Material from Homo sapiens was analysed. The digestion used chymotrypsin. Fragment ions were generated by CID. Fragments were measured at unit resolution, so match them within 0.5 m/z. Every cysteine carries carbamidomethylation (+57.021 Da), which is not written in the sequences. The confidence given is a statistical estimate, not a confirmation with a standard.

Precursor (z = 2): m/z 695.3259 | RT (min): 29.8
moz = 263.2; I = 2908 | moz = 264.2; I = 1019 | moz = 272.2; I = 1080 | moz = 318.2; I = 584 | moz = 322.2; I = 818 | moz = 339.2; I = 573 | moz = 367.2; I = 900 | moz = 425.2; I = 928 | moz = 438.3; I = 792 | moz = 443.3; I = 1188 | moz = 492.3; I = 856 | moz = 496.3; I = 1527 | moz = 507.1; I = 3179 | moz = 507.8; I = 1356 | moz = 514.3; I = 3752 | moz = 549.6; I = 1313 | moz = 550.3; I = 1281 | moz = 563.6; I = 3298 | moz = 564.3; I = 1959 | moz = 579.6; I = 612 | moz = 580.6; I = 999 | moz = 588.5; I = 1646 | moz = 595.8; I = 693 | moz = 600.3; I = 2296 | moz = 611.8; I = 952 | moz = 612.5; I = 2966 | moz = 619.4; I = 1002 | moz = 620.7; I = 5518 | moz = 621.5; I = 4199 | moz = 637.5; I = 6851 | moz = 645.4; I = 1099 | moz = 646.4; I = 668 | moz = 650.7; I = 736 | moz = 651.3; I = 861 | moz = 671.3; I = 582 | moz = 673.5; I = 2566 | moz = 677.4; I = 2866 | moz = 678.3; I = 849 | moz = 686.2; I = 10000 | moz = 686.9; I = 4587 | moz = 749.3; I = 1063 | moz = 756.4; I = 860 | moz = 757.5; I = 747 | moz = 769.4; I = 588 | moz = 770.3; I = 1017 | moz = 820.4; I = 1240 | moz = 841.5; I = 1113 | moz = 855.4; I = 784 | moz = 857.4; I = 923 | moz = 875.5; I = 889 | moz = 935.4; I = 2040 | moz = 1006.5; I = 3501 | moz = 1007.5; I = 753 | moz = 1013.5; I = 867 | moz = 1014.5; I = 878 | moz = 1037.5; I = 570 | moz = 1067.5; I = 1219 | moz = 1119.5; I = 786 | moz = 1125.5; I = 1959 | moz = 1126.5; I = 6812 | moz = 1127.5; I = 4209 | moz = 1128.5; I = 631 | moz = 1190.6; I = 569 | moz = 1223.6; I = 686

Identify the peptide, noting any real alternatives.
QAAIADAEQRGEM (prob. 99%)

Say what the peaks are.
686.2 → precursor-H2O++
1006.5 → y9
935.4 → y8
820.4 → y7
749.3 → y6
770.3 → b8
367.2 → b4-NH3
492.3 → y4
438.3 → b5-NH3
1119.5 → y10
1007.5 → y9 13C
595.8 → y11++
1223.6 → b12-NH3
318.2 → y3-H2O
1037.5 → b10-NH3
1190.6 → y11

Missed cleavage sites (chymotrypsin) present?
None were missed.

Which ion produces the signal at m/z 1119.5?
m/z: 1119.5 | Ion: y10 | Description: the last 10 residues (IADAEQRGEM), charge 1+